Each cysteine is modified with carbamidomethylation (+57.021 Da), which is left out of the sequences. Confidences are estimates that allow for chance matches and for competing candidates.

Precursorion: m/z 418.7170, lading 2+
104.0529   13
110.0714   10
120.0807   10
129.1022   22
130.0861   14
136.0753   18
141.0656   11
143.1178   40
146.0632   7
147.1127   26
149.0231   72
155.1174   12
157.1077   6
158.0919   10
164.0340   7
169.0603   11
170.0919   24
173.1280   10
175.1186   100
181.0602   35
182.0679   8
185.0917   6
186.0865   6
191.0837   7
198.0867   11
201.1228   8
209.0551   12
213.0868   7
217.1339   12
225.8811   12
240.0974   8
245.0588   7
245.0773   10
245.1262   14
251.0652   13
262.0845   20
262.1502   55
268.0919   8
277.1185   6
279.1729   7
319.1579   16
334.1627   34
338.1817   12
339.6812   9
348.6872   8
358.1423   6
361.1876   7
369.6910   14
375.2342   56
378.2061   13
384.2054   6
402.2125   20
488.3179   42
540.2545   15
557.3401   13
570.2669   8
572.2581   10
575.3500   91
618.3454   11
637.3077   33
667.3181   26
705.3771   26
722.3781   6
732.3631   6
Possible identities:
#1 NM[Oxidation]SLISR (0.99)
Modifications: oxidation on M2
Theoretical neutral mass: 835.4222 Da
Precursor error: -3.3 ppm
Share of listed intensity explained: 38%
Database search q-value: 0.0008
Fragment ions:
175.12  y1
262.15  y2
375.23  y3
488.32  y4
575.35  y5
722.38  y6
262.08  b2
157.11  y1-18
158.09  y1-17
245.13  y2-17
557.34  y5-18
279.17  y5-18(2+)
198.09  b2-64
245.06  b2-17
104.05  imm. M

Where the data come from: Conditions of this sample: organism: Arabidopsis thaliana; strain: Col-0; material: purified chloroplasts from rosette leaves; time: about 9 weeks after sowing; medium: potting mix, short day (10 h light); extract: PreOmics iST lysis, S-trap tryptic digest. Digestion: trypsin. Spectra from Q Exactive HF, fragmentation method HCD.